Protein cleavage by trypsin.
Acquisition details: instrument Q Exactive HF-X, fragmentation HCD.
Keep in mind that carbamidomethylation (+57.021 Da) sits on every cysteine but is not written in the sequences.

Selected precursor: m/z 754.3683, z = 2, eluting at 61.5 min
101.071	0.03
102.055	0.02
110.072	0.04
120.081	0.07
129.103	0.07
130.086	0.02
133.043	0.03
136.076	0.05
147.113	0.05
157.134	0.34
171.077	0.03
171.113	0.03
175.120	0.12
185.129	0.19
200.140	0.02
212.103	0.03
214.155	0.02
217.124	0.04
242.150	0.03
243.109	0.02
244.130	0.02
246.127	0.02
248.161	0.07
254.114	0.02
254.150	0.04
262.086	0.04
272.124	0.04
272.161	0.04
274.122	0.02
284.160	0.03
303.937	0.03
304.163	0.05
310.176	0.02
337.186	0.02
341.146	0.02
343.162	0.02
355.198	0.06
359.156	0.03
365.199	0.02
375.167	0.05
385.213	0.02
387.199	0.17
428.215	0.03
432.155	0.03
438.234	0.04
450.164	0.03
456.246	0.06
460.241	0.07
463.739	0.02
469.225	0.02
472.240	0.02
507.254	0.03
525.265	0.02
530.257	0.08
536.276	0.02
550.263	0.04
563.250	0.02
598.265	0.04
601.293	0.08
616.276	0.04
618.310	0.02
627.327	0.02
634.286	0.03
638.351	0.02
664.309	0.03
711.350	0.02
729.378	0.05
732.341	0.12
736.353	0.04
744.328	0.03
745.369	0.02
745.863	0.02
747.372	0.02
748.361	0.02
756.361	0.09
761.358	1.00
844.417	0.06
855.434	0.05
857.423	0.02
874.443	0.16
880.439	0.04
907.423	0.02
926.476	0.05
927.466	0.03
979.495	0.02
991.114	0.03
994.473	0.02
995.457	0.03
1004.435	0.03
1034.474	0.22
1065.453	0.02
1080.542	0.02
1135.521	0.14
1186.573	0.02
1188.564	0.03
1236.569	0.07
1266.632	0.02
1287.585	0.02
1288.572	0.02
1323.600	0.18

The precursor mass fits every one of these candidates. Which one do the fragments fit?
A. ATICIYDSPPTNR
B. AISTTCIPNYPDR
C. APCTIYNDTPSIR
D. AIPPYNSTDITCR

B, namely AISTTCIPNYPDR. The counts of b and y ions that match are 1 for A, 15 for B, 1 for C and 5 for D.

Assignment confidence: 99%
Fragment matches: 133.043 -> imm C(cam) | 136.076 -> imm Y | 157.134 -> a2 | 175.120 -> y1 | 185.129 -> b2 | 212.103 -> PN internal | 246.127 -> CI-CO internal | 254.150 -> b3-H2O | 262.086 -> TC internal | 272.161 -> b3 | 274.122 -> CI internal | 355.198 -> b4-H2O | 375.167 -> TCI internal | 387.199 -> y3 | 450.164 -> STTC internal | 456.246 -> b5-H2O | 550.263 -> y4 | 616.276 -> b6-H2O | 634.286 -> b6 | 664.309 -> y5 | 744.328 -> y6-NH3 | 747.372 -> b7 | 761.358 -> y6 | 844.417 -> b8 | 857.423 -> y7-NH3 | 874.443 -> y7 | 1034.474 -> y8 | 1135.521 -> y9 | 1236.569 -> y10 | 1323.600 -> y11